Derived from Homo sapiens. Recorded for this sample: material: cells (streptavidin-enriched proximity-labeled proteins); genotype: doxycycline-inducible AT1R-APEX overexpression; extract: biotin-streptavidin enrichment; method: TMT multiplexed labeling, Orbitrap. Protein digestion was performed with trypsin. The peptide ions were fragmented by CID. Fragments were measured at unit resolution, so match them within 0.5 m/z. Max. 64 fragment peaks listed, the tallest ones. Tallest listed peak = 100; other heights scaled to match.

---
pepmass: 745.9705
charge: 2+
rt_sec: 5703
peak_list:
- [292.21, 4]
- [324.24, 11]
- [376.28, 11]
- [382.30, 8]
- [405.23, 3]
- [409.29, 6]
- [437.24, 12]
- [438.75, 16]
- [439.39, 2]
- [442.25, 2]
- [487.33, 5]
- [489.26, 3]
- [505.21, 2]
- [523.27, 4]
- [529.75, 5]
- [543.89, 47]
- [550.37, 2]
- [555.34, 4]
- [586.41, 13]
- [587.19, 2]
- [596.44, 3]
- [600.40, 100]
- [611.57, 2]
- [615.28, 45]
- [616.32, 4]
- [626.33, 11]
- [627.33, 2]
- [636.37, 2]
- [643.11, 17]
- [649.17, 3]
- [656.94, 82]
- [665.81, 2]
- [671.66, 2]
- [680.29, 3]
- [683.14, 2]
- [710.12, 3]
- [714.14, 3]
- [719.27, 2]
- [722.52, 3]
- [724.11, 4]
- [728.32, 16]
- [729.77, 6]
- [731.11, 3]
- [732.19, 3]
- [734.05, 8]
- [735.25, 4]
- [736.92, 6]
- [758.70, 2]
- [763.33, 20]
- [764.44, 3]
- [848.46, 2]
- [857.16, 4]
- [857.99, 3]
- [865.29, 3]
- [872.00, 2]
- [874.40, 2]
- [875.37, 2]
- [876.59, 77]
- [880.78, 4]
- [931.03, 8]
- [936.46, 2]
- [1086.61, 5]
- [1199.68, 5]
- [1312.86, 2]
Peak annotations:
- 405.23: y3
- 615.28: y5
- 728.32: y6
- 936.46: y8
- 442.25: b2
- 555.34: b3
- 626.33: b4
- 763.33: b5
- 382.30: b5^2
- 876.59: b6
- 438.75: b6^2
- 1086.61: b8
- 543.89: b8^2
- 1199.68: b9
- 600.40: b9^2
- 1312.86: b10
- 656.94: b10^2
- 736.92: parent-H2O^2
- 616.32: y5+i
- 627.33: b4+i
- 764.44: b5+i
Best candidate: (tmt)-VIIAHLPLLIC(cam)
Conf.: 99%
Formula: C68[13C]4H124N15[15N]O15S
Calculated monoisotopic mass: 1489.9257 Da
Error: +0.5 ppm
Share of listed intensity explained: 71%
Protein: Phosphatidylinositol 4-kinase alpha (PI4KA, P42356)
Residues: 474-484
Observed mass: 1489.926 Da
Stretches of unproven order: V1-I2, P7-L8